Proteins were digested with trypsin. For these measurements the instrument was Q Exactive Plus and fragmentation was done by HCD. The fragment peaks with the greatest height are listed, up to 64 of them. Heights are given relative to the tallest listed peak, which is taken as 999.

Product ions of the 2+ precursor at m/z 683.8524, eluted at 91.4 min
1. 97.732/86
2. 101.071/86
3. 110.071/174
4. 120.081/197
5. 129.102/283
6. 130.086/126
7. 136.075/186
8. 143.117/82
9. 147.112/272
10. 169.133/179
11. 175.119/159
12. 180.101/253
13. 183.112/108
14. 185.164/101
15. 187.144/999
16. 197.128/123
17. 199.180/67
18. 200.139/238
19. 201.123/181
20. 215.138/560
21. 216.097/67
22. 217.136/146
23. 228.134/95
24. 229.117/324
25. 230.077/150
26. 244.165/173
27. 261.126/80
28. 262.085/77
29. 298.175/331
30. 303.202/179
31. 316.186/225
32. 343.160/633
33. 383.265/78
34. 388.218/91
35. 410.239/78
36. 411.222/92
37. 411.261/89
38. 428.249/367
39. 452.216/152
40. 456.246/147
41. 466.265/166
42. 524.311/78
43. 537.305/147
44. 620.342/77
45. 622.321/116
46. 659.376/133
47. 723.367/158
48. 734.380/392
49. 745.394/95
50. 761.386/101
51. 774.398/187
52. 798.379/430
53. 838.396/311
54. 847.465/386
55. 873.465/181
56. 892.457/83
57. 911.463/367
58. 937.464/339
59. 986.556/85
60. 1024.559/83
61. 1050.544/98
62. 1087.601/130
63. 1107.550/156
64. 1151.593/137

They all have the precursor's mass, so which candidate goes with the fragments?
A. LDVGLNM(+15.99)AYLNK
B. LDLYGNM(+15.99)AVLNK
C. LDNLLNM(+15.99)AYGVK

It's C: LDNLLNM(+15.99)AYGVK.

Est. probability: 0.99
Assigned peaks:
y1-H2O 129.102
y1-NH3 130.086
Y immonium 136.075
y1 147.112
a2 201.123
b2 229.117
y3 303.202
b3 343.160
a4 428.249
b4 456.246
y4 466.265
y5 537.305
y6-CH4SO 620.342
y7-CH4SO 734.380
y7 798.379
y8-CH4SO 847.465
y8 911.463
Likely also present: TLTIVDTGIGM(+15.99)TK/2 at m/z 683.37, with b2 215.138, b3 316.186, y4 452.216, y6 622.321, y7 723.367, y8 838.396, y9 937.464, y10 1050.544, y11 1151.593